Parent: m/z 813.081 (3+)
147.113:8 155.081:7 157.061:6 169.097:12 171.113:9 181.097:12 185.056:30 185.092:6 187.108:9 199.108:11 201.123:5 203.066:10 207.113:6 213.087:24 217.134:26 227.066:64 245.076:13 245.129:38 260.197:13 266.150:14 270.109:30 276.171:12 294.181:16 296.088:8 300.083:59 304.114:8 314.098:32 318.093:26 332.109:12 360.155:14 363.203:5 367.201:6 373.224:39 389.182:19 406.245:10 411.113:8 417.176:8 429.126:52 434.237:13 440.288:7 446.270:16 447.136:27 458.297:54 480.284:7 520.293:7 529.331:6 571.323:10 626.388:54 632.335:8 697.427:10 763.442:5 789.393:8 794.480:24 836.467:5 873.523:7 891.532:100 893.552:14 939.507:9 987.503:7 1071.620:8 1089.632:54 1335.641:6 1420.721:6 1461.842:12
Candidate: [Acetyl]-SDSDIGPDFPFKPTPPAPAPTLK
Probability correct: 0.99
Modified residues: acetylation on the N-terminus | Intensity explained: 88% | From protein: sphingolipid C(9)-methyltransferase (MMYC01_205964, A0A175W1N5) | Location: 2-24 | Precursor neutral mass: 2436.221 Da | Order not fixed by the main ion series: S1-D2, G6-F9, P10-K12, P13-T14, P20-T21
Interpreted peaks: 147.113 y1 | 155.081 internal-GP | 169.097 internal-PA | 171.113 internal-IG | 181.097 internal-PT-H2O | 185.056 internal-DS-H2O | 185.092 internal-PD-CO | 199.108 internal-PT | 203.066 internal-DS | 213.087 internal-PD | 217.134 internal-FP-CO | 227.066 b2-H2O | 245.076 b2 | 245.129 internal-FP | 260.197 y2 | 266.150 internal-PPA | 270.109 internal-GPD | 276.171 internal-FK | 300.083 internal-DSD-H2O | 304.114 a3 | 314.098 b3-H2O | 318.093 internal-DSD | 332.109 b3 | 360.155 internal-PDF | 363.203 internal-PPAP | 367.201 internal-TPPA | 373.224 internal-PFK | 417.176 internal-GPDF | 429.126 b4-H2O | 434.237 internal-PPAPA | 440.288 y4-H2O | 446.270 y9^2 | 447.136 b4 | 458.297 y4 | 480.284 internal-PAPTL | 520.293 internal-FPFK | 529.331 y5 | 571.323 internal-PFKPT | 626.388 y6 | 697.427 y7 | 794.480 y8 | 873.523 y9-H2O | 891.532 y9 | 939.507 y18^2 | 1071.620 y11-H2O | 1089.632 y11 | 1461.842 y14

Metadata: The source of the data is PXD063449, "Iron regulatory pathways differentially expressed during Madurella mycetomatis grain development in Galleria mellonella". Species of origin: Madurella mycetomatis. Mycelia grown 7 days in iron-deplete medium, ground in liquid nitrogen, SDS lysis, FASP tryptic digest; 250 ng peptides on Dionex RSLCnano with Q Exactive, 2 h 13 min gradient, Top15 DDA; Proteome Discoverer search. Protease for the digest: trypsin. Setup: Q Exactive, HCD.